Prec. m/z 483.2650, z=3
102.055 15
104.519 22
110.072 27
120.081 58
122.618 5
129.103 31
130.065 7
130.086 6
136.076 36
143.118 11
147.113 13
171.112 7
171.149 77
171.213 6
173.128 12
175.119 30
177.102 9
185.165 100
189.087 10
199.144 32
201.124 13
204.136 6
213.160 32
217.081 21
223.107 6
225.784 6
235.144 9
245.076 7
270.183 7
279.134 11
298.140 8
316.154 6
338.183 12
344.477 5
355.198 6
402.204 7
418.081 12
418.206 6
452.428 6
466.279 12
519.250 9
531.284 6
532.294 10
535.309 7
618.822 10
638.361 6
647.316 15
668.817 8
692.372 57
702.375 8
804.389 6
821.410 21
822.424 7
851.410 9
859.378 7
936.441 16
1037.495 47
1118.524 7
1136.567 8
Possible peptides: {"IVVVTDEPEKYR": 0.99}
Precursor error: +0.9 ppm; Explained intensity: 60%; Protein's organism: Bordetella bronchiseptica
Fragment ions: 185.165 a2 | 171.149 internal VV-CO | 692.372 y5 | 1037.495 y8 | 136.076 Imm-Y | 199.144 internal VV | 213.160 b2 | 175.119 y1 | 217.081 internal TD | 821.410 y6 | 936.441 y7 | 102.055 Imm-E | 201.124 internal VT | 338.183 y2 | 173.128 internal VT-CO | 466.279 y3 | 189.087 internal TD-CO | 519.250 y8²⁺ | 1136.567 y9 | 245.076 internal DE | 402.204 y6-H2O²⁺ | 804.389 y6-NH3 | 355.198 internal PEK

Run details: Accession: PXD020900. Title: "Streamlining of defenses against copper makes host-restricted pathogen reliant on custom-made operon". The biological source of the sample is Bordetella bronchiseptica. Sample conditions: material: cells; medium: Stainer-Scholte medium. Digestion of the proteins employed trypsin. The instrument used was Q Exactive.